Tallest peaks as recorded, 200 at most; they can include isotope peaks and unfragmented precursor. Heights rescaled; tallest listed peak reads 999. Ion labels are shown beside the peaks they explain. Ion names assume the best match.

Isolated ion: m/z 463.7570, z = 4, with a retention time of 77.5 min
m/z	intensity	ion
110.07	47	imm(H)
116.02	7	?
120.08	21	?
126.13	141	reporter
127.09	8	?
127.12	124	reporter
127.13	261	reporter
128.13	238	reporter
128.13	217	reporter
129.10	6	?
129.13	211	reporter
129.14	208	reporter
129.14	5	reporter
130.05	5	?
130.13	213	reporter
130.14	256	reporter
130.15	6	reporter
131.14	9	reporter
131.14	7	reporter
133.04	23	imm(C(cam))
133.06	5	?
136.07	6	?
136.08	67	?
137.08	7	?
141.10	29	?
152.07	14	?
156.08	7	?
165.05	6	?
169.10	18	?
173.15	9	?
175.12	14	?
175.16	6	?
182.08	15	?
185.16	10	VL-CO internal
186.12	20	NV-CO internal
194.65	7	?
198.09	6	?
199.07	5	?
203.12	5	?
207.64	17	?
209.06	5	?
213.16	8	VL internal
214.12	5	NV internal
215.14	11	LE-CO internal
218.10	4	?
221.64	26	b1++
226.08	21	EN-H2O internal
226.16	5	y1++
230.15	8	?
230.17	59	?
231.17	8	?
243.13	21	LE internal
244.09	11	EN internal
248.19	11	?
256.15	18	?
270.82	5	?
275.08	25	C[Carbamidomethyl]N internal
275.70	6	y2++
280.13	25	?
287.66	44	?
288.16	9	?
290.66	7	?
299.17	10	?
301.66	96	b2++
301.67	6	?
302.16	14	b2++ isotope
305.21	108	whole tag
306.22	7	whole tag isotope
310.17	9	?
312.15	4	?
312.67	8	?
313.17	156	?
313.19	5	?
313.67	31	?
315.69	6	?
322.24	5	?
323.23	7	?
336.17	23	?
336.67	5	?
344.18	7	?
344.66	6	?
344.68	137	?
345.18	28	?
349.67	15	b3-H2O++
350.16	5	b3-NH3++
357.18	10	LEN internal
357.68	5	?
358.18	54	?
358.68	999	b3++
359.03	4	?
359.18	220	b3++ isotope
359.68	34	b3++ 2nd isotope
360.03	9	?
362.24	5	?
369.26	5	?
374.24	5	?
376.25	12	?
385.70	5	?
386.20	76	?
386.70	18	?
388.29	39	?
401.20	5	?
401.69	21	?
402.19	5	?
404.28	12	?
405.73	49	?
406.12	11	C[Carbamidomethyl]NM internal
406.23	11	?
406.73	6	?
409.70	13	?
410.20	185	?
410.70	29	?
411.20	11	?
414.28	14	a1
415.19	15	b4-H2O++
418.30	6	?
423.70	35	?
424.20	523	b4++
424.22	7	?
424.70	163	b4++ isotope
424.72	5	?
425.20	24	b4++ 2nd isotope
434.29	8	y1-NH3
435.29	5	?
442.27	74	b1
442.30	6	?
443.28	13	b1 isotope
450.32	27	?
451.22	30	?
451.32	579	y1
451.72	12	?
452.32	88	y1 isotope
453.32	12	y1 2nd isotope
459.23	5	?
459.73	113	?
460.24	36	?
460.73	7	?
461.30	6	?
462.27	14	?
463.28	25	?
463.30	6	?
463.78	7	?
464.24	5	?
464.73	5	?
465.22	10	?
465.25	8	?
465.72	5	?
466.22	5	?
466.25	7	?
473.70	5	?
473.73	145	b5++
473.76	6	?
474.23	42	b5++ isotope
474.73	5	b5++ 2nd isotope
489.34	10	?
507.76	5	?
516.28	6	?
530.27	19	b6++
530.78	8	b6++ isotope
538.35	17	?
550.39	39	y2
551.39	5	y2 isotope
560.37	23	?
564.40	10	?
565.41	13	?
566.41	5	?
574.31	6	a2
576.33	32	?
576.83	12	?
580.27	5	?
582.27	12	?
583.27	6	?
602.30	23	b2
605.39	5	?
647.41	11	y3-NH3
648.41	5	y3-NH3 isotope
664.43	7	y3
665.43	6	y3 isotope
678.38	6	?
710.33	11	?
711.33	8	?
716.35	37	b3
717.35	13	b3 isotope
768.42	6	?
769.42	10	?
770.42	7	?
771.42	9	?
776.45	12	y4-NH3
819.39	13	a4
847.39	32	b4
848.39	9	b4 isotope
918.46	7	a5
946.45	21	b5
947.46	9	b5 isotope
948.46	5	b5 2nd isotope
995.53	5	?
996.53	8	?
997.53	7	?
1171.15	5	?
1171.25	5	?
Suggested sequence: [TMTpro]-HC[Carbamidomethyl]NMVLENVK[TMTpro]
Certainty: almost certain, 99%
Calculated monoisotopic mass: 1850.9992 Da
Mass error: -0.2 ppm
Intensity explained: 72%
Bonds covered: 9 of 9
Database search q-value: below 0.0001
Protein: Small nuclear ribonucleoprotein Sm D2 (SNRPD2, P62316)
Position in protein: 62-71
Observed mass: 1850.999 Da

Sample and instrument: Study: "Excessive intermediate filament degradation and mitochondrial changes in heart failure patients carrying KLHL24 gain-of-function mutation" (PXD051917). The sample was prepared from Homo sapiens. Digest: trypsin. Instrument used: Orbitrap Exploris 480. Fragmentation used: HCD.